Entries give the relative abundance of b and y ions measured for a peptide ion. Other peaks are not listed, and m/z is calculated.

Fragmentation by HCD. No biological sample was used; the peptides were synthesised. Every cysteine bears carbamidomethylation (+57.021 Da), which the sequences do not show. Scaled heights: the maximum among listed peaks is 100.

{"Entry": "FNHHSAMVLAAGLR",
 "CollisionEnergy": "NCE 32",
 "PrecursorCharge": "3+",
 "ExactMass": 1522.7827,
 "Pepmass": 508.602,
 "mz_array": [175.119, 208.634, 244.153, 262.119, 268.622, 288.203, 300.695, 312.138, 345.224, 347.656, 399.178, 413.177, 416.262, 462.711, 487.299, 519.253, 536.236, 554.771, 563.313, 590.290, 600.383, 623.268, 631.843, 675.343, 688.864, 694.306, 699.451, 825.346, 830.492, 901.529, 924.414, 988.561, 1037.499, 1108.536, 1125.620],
 "intensity_array": [11, 1, 1, 1, 1, 2, 2, 3, 19, 23, 10, 38, 50, 30, 100, 7, 5, 2, 2, 1, 73, 3, 1, 1, 1, 17, 20, 28, 6, 1, 17, 2, 2, 1, 1],
 "assignment": ["y1", "y4^2", "y5^2", "b2", "b4^2", "y2", "y6^2", "b5^2", "y3", "b6^2", "b3", "b7^2", "y4", "b8^2", "y5", "b9^2", "b4", "b10^2", "y11^2", "b11^2", "y6", "b5", "y12^2", "b13^2", "y13^2", "b6", "y7", "b7", "y8", "y9", "b8", "y10", "b9", "b10", "y11"]}

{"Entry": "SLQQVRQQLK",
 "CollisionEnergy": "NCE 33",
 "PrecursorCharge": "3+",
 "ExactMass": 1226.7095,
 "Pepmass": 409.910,
 "mz_array": [147.113, 201.123, 260.197, 336.711, 386.245, 450.275, 484.767, 514.304, 516.314, 570.846, 672.415, 771.484, 899.542],
 "intensity_array": [100, 23, 41, 6, 8, 25, 7, 65, 4, 11, 18, 22, 17],
 "assignment": ["y1", "b2", "y2", "y5^2", "y6^2", "y7^2", "b8^2", "y8^2", "y4", "y9^2", "y5", "y6", "y7"]}

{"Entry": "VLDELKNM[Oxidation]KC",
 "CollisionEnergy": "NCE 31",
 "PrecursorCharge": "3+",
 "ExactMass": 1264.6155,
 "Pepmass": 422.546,
 "mz_array": [179.048, 307.143, 405.204, 527.239, 568.222, 583.781, 696.317, 809.401],
 "intensity_array": [100, 30, 42, 83, 42, 29, 50, 24],
 "assignment": ["y1", "y2", "y6^2", "y8^2", "y4", "y9^2", "y5", "y6"]}

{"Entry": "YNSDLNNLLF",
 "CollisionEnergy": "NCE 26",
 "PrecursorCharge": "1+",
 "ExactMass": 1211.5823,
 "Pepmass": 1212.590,
 "mz_array": [278.114, 279.170, 365.146, 392.254, 480.173, 506.297, 593.257, 620.340, 707.299, 733.424, 821.342, 934.427, 935.483, 1047.510],
 "intensity_array": [5, 2, 2, 1, 11, 2, 14, 4, 21, 3, 30, 100, 4, 48],
 "assignment": ["b2", "y2", "b3", "y3", "b4", "y4", "b5", "y5", "b6", "y6", "b7", "b8", "y8", "b9"]}

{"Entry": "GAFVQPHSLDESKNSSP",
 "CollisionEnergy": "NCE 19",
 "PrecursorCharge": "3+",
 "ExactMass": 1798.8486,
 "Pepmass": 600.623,
 "mz_array": [116.071, 129.066, 203.103, 276.134, 375.203, 503.261, 532.249, 591.283, 600.778, 649.305, 713.334, 748.347, 762.868, 836.402, 842.900],
 "intensity_array": [5, 2, 1, 5, 4, 1, 1, 7, 100, 12, 10, 1, 14, 10, 5],
 "assignment": ["y1", "b2", "y2", "b3", "b4", "b5", "y10^2", "b11^2", "y11^2", "y12^2", "y13^2", "y7", "y14^2", "y15^2", "b16^2"]}

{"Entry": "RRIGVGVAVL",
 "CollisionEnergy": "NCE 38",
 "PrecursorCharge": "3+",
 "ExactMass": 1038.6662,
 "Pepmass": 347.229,
 "mz_array": [132.102, 157.108, 242.161, 291.695, 320.206, 369.740, 405.259, 483.315, 582.383, 639.405, 738.473, 809.510],
 "intensity_array": [67, 5, 3, 4, 100, 46, 15, 3, 7, 33, 19, 8],
 "assignment": ["y1", "b2^2", "b4^2", "b5^2", "b6^2", "b7^2", "b8^2", "b4", "b5", "b6", "b7", "b8"]}

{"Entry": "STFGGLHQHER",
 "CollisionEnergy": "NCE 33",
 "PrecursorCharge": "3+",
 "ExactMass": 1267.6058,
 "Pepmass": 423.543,
 "mz_array": [175.119, 189.087, 304.162, 336.155, 353.673, 410.215, 438.725, 441.220, 467.236, 540.770, 569.279, 591.294, 706.338, 819.422, 876.443, 933.465],
 "intensity_array": [39, 24, 16, 9, 56, 10, 19, 52, 100, 57, 72, 2, 56, 3, 6, 14],
 "assignment": ["y1", "b2", "y2", "b3", "y5^2", "y6^2", "y7^2", "y3", "y8^2", "y9^2", "y4", "y10^2", "y5", "y6", "y7", "y8"]}

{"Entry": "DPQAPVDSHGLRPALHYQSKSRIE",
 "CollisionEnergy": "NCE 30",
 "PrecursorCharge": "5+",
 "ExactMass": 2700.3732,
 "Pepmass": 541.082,
 "mz_array": [148.060, 213.087, 261.145, 341.146, 360.206, 412.183, 424.235, 504.278, 505.767, 528.958, 566.653, 574.296, 585.660, 608.304, 631.346, 632.373, 660.357, 698.699, 714.883, 719.405, 731.722, 764.073, 847.463],
 "intensity_array": [51, 23, 4, 28, 3, 28, 6, 13, 21, 4, 6, 12, 40, 9, 24, 12, 30, 100, 7, 23, 58, 52, 11],
 "assignment": ["y1", "b2", "y2", "b3", "y6^2", "b4", "y7^2", "y4", "y8^2", "y13^3", "y14^3", "y9^2", "y15^3", "b6", "y16^3", "y5", "y17^3", "y18^3", "y12^2", "y6", "y19^3", "y20^3", "y7"]}

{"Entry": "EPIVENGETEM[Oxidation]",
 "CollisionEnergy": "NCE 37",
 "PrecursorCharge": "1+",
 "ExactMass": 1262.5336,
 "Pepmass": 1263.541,
 "mz_array": [166.053, 227.103, 295.096, 340.187, 396.144, 439.255],
 "intensity_array": [100, 35, 36, 37, 38, 69],
 "assignment": ["y1", "b2", "y2", "b3", "y3", "b4"]}

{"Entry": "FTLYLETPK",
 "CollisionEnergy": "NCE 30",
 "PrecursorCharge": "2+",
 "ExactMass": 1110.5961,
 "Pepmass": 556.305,
 "mz_array": [147.113, 244.166, 249.123, 345.213, 362.207, 474.256, 587.340, 638.355, 750.403, 767.397, 863.487, 964.535],
 "intensity_array": [36, 100, 44, 19, 5, 12, 34, 7, 63, 6, 83, 22],
 "assignment": ["y1", "y2", "b2", "y3", "b3", "y4", "y5", "b5", "y6", "b6", "y7", "y8"]}

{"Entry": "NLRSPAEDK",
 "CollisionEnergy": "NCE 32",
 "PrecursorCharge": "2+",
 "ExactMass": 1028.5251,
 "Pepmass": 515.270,
 "mz_array": [147.113, 228.134, 236.137, 262.140, 284.664, 320.182, 384.235, 384.704, 391.182, 401.706, 442.217, 458.248, 462.219, 471.267, 559.272, 568.320, 639.357, 646.304, 768.400, 802.405, 883.427, 915.489],
 "intensity_array": [54, 6, 1, 94, 2, 3, 14, 2, 8, 2, 2, 5, 3, 12, 8, 1, 35, 11, 100, 10, 77, 2],
 "assignment": ["y1", "b2", "b4^2", "y2", "b5^2", "b6^2", "b3", "b7^2", "y3", "y7^2", "b8^2", "y8^2", "y4", "b4", "y5", "b5", "b6", "y6", "b7", "y7", "b8", "y8"]}

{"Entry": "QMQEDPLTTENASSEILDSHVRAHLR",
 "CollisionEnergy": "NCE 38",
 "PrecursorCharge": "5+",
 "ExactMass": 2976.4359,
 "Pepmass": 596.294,
 "mz_array": [175.119, 260.106, 288.203, 325.858, 364.200, 376.238, 388.165, 425.262, 444.767, 488.283, 496.299, 517.208, 545.797, 602.339, 632.234, 658.881, 723.402, 729.287, 766.918, 810.434, 842.371, 845.953, 902.974, 967.496, 975.560, 1018.019],
 "intensity_array": [44, 10, 6, 2, 2, 2, 5, 3, 4, 100, 6, 6, 42, 61, 24, 38, 19, 7, 32, 35, 4, 14, 12, 10, 6, 3],
 "assignment": ["y1", "b2", "y2", "y8^3", "y9^3", "y6^2", "b3", "y3", "y7^2", "y8^2", "y4", "b4", "y9^2", "y10^2", "b5", "y11^2", "y12^2", "b6", "y13^2", "y14^2", "b7", "y15^2", "y16^2", "y17^2", "y8", "y18^2"]}

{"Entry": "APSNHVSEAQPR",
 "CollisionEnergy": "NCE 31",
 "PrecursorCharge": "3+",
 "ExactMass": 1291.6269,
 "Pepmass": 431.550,
 "mz_array": [169.097, 175.119, 272.172, 400.230, 411.691, 462.238, 471.267, 507.231, 519.260, 562.776, 600.310, 611.302, 687.342, 786.410, 923.469],
 "intensity_array": [14, 9, 19, 9, 4, 23, 22, 12, 11, 44, 19, 50, 100, 23, 8],
 "assignment": ["b2", "y1", "y2", "y3", "b8^2", "y8^2", "y4", "b5", "y9^2", "y10^2", "y5", "y11^2", "y6", "y7", "y8"]}

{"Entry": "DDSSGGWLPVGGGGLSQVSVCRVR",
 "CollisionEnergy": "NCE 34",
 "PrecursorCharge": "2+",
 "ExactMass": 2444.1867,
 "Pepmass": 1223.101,
 "mz_array": [175.119, 274.187, 430.288, 519.168, 705.247, 716.378, 776.420, 814.438, 818.332, 870.981, 875.488, 915.384, 964.020, 992.531, 1021.042, 1064.558, 1090.579, 1108.074, 1165.587, 1431.749, 1627.870],
 "intensity_array": [24, 5, 2, 10, 16, 6, 2, 39, 12, 12, 2, 3, 6, 3, 3, 3, 3, 100, 49, 2, 6],
 "assignment": ["y1", "y2", "y3", "b6", "b7", "y14^2", "y6", "y16^2", "b8", "y17^2", "y7", "b9", "y18^2", "y19^2", "y20^2", "y21^2", "y9", "y22^2", "y23^2", "y14", "y16"]}